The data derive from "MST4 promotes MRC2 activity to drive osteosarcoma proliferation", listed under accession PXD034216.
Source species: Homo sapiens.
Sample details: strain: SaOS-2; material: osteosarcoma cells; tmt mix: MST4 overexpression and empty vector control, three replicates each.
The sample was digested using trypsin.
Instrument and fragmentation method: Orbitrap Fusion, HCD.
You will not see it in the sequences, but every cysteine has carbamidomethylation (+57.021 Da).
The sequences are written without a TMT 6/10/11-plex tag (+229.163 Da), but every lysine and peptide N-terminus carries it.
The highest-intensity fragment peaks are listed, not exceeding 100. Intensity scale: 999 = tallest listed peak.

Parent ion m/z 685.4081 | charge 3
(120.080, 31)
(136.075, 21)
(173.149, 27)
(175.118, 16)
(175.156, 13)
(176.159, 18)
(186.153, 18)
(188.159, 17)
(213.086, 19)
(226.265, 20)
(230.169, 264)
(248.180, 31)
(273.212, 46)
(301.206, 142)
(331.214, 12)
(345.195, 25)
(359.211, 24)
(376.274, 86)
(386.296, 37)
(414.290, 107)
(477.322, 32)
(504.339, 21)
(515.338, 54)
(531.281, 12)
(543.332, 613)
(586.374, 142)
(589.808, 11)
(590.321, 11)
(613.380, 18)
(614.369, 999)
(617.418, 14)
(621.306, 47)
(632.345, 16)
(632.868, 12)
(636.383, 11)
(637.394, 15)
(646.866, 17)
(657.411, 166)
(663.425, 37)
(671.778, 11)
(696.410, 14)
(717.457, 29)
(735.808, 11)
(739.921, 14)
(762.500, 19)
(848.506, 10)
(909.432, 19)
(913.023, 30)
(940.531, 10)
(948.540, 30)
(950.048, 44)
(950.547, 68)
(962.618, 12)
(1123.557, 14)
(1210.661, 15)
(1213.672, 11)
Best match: unidentified
Measured neutral mass: 2053.202 Da